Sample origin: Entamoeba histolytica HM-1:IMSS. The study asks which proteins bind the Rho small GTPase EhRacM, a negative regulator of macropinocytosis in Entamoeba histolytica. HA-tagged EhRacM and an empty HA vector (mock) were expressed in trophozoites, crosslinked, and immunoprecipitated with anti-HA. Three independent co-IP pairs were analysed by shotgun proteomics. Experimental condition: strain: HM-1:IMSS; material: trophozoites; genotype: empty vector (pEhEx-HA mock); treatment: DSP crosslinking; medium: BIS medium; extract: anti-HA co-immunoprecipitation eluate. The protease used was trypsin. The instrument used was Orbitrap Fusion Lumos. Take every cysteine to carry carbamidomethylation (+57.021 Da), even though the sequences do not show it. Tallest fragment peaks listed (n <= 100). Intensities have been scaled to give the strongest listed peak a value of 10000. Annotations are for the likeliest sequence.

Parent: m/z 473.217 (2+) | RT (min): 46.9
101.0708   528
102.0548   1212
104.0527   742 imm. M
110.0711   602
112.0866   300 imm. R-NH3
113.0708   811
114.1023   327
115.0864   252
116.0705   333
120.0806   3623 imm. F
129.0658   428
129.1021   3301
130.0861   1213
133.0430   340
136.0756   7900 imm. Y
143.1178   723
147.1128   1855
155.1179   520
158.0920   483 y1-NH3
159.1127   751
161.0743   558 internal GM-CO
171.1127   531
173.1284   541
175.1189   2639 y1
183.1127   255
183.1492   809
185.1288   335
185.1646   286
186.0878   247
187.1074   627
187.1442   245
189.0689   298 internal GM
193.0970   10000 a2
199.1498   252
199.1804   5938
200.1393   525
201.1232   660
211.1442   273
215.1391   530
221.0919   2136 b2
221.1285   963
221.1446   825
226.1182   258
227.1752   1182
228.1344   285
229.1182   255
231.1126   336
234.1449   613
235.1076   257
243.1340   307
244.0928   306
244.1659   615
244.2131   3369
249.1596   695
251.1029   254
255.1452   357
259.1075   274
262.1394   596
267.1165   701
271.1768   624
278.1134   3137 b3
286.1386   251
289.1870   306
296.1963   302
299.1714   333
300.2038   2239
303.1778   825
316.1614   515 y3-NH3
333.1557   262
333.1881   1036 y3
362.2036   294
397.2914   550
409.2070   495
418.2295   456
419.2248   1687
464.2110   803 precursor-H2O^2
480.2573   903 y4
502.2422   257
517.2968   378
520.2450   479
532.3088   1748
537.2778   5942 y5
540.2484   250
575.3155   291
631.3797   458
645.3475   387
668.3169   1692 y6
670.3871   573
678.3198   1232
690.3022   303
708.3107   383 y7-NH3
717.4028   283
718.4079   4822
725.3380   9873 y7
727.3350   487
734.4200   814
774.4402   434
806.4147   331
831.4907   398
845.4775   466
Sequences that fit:
  GYGMGFGTR (0.99)
Formula: C41H60N12O12S
Theoretical neutral mass: 944.4174 Da
Intensity explained: 47%
Cleavages seen: 6 of 8
Source protein: Cleavage and polyadenylation specificity factor subunit, putative (EHI_106110, C4M386)
Location: 1090-1098
Organism: Entamoeba histolytica
Precursor neutral mass: 944.419 Da